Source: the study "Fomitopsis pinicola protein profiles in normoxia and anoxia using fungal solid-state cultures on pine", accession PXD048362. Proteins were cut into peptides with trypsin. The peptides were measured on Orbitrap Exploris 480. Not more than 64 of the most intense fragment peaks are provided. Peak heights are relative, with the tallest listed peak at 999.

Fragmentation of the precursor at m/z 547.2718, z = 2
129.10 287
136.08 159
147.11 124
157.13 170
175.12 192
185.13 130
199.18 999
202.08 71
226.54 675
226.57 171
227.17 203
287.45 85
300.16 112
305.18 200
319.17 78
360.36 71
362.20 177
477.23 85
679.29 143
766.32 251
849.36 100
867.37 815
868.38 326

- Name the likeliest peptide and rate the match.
  LITSSDDGSAK
Reliability: very strong, 99%

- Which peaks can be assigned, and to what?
  a_2 at 199.18, y_9 at 867.37, y_1-H2O at 129.10, y_8 at 766.32, b_2 at 227.17, y_3 at 305.18, y_4 at 362.20, y_7 at 679.29, y_1 at 147.11, y_9-H2O at 849.36, y_5 at 477.23

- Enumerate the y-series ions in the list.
  y1, y3, y4, y5, y7, y8 and y9.

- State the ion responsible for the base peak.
  m/z 199.18 is assigned as a_2, that is, the first 2 residues (LI), charge 1+, minus CO.

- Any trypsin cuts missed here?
  Missed sites: 0.

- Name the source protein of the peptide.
  Uncharacterized protein (FOMPIDRAFT_54144, S8FCH9, Fomitopsis schrenkii), residues 438 to 448.